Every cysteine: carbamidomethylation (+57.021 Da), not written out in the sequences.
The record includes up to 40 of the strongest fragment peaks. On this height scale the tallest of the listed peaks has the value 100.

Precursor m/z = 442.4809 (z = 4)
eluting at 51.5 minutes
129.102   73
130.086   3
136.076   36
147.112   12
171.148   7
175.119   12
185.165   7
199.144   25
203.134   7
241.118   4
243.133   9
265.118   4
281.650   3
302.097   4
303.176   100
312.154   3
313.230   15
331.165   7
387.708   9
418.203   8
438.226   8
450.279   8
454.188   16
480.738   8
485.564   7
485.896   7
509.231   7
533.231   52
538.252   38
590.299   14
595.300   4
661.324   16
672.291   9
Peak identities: 175.119 (y1 +R), 303.176 (y2 +Q), 418.203 (y3 +D), 533.231 (y4 +D), 661.324 (y5 +K), 331.165 (y5²⁺), 387.708 (y6²⁺ +L), 480.738 (y8²⁺ +GE), 538.252 (y9²⁺ +D), 485.564 (y12³⁺ +HEL), 450.279 (b4), 281.650 (b5-NH3²⁺), 438.226 (parent-NH3⁴⁺), 243.133 (int EL), 302.097 (int DGE), 485.896 (y12³⁺ 13C)
Suggested sequence: KLAHELDGELKDDQR
Probability: 99%
Intensity explained: 55%; Observed mass: 1765.894 Da

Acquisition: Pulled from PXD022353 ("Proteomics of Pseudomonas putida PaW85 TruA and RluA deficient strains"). The sample under study is from Pseudomonas putida KT2440. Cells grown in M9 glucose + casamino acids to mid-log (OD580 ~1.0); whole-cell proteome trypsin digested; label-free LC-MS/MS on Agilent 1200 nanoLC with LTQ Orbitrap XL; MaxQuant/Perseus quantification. Recorded for this sample: strain: PaW85 (KT2440 isogenic); material: whole cells; genotype: truA deletion; medium: M9 glucose + casamino acids; time: mid-log phase. The sample was digested using trypsin. Acquired on LTQ Orbitrap XL.